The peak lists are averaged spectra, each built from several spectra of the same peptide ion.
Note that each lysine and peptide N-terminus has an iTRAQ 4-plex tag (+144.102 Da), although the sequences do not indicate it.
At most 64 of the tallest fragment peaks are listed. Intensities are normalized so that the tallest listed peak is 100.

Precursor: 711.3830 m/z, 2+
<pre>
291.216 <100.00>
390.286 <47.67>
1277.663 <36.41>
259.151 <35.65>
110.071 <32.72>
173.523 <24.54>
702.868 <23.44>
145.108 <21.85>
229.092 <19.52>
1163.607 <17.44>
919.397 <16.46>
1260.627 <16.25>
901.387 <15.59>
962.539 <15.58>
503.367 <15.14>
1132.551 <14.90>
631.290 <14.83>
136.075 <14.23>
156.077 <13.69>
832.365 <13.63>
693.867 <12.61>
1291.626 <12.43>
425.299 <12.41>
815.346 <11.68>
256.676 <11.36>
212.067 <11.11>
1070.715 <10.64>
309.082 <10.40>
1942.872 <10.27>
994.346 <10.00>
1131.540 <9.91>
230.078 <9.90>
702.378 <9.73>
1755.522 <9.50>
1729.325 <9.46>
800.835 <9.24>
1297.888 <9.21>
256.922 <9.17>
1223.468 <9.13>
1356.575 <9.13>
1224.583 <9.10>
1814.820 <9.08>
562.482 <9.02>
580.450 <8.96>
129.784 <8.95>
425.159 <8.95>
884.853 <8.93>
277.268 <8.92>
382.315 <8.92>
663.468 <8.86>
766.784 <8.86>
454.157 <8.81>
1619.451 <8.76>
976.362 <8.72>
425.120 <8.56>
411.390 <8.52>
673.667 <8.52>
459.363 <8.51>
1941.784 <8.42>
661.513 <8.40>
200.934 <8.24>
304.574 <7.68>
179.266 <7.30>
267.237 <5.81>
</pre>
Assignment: NSNGNSNSIVK
Conf.: 99%
Mods: only the fixed ones | Molecular formula: C52[13C]6H100N18[15N]2O21
Peak identities:
ion	m/z
whole tag	145.108
b1+	259.151
y1+	291.216
y2+	390.286
y3+	503.367
b5+	631.290
p-H2O++	702.378
p-NH3++	702.868
b7-NH3+	815.346
b7+	832.365
b8-H2O+	901.387
b8+	919.397
y8+	962.539
b10+	1131.540
y10+	1163.607

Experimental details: The specimen is from Plasmodium falciparum. Frag. method: HCD.